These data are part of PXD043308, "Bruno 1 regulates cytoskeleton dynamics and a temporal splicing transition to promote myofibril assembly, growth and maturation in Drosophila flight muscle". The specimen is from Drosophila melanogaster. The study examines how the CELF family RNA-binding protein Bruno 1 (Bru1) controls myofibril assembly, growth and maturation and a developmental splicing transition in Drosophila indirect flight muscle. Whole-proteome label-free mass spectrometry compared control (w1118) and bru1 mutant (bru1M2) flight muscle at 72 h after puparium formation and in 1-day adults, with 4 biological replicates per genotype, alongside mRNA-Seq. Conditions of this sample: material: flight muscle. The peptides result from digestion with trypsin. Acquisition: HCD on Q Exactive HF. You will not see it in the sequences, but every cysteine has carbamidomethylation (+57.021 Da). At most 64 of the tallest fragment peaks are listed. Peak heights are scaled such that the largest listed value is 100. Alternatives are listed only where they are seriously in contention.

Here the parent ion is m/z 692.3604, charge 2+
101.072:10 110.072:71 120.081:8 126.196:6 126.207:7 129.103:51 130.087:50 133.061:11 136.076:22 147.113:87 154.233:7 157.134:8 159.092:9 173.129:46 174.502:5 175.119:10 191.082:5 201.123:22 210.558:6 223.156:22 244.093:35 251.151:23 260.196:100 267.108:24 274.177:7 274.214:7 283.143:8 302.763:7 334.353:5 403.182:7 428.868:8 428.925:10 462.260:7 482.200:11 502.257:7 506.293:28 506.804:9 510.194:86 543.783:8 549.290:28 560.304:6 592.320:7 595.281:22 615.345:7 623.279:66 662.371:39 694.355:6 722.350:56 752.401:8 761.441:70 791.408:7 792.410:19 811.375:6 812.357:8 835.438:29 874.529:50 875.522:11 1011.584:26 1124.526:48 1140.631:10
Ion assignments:
y1: 147.113
y2: 260.196
y4: 462.260
y5: 549.290
y6: 662.371
y7: 761.441
y8: 874.529
y9: 1011.584
y9^2+: 506.293
y10: 1140.631
b2: 244.093
b4: 510.194
b5: 623.279
b6: 722.350
b7: 835.438
b10: 1124.526
y1-18: 129.103
y1-17: 130.087
a4: 482.200
a5: 595.281
a6: 694.355
LS-28 internal: 173.129
LS internal: 201.123
HI-28 internal: 223.156
HI internal: 251.151
EH internal: 267.108
LSSD internal: 403.182
immonium Q: 101.072
immonium H: 110.072
Potential peptides:
1. DQEHIVLSSDIK (99%)
Mods: none
Elemental formula: C59H98N16O22
Monoisotopic mass: 1382.7042 Da
Share of listed intensity explained: 81%
Bonds covered: 9 of 11
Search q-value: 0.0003
Protein's organism: Drosophila melanogaster
Neutral mass: 1382.706 Da